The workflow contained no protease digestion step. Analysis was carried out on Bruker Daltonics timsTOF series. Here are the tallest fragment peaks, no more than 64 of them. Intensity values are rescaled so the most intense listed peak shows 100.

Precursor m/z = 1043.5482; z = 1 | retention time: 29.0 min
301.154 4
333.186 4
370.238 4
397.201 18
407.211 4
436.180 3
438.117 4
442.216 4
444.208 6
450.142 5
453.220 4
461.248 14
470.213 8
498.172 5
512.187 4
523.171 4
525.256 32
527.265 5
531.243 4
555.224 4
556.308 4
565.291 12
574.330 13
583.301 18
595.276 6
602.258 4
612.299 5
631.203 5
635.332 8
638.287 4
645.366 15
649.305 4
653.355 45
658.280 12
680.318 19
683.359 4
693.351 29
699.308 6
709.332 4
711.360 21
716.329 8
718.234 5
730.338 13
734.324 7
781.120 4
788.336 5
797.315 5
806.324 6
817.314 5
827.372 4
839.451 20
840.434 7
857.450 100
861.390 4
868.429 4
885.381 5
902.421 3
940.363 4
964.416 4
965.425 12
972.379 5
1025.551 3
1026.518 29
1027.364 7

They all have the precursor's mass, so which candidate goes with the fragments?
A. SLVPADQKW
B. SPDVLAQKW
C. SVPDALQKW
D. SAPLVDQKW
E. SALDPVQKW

Best fit: C

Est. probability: 99%
Labelled peaks: y2 (333.186); y3 (461.248); y4 (574.330); y5 (645.366); y7 (857.450); b5 (470.213); b6 (583.301); b7 (711.360); b8 (839.451); y7-NH3 (840.434); b6-H2O (565.291); b7-H2O (693.351); a7 (683.359); parent-H2O (1025.551); parent-NH3 (1026.518); LQK internal (370.238); PDAL internal (397.201); PDALQ internal (525.256); PDALQK internal (653.355)